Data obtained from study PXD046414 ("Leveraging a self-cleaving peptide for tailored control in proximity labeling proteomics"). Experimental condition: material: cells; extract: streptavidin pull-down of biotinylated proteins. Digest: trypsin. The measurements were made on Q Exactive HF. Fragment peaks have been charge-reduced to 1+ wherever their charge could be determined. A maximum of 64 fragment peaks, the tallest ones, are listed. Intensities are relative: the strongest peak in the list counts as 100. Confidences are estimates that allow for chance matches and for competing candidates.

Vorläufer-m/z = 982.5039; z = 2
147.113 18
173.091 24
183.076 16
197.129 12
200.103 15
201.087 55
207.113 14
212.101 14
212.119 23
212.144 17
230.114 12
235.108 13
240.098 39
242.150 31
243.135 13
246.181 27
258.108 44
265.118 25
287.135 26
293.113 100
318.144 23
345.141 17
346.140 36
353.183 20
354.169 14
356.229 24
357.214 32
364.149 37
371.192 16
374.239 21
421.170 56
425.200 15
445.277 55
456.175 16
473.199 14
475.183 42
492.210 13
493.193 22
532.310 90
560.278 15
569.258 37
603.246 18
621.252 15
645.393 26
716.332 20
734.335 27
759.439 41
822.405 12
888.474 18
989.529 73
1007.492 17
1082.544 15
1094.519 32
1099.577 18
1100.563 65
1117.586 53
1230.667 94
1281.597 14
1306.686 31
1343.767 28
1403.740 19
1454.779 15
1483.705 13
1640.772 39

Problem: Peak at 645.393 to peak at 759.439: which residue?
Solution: gap=114.046; residue=asparagine (N); residue mass=114.043

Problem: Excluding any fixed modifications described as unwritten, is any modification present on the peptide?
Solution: No, there is none to report.

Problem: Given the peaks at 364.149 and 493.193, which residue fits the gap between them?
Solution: Subtraction gives 129.044, which matches the residue mass of glutamate (E) (129.043).

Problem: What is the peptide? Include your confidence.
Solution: {"EAYEQLLQTENLSAQVK": "99%"}

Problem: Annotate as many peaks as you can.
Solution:
147.113 → y1
173.091 → a2
183.076 → b2-H2O
200.103 → internal-AQ
201.087 → b2
207.113 → internal-AY-CO
212.101 → internal-QT-H2O
230.114 → internal-QT
235.108 → internal-AY
240.098 → internal-EQ-H2O
242.150 → internal-QL
246.181 → y2
258.108 → internal-EQ
265.118 → internal-YE-CO
287.135 → internal-SAQ
293.113 → internal-YE
345.141 → internal-TEN
346.140 → b3-H2O
353.183 → internal-EQL-H2O
356.229 → y3-H2O
357.214 → y3-NH3
364.149 → b3
371.192 → internal-EQL
374.239 → y3
421.170 → internal-YEQ
445.277 → y4
473.199 → internal-QTEN
475.183 → b4-H2O
492.210 → internal-AYEQ
493.193 → b4
532.310 → y5
603.246 → b5-H2O
621.252 → b5
645.393 → y6
734.335 → b6
759.439 → y7
888.474 → y8
989.529 → y9
1099.577 → y10-H2O
1100.563 → y10-NH3
1117.586 → y10
1230.667 → y11
1454.779 → y13-NH3

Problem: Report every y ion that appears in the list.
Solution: y1, y2, y3, y4, y5, y6, y7, y8, y9, y10 and y11.

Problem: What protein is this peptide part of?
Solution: Lysine-specific demethylase 6A (KDM6A, O15550), residues 226 to 242.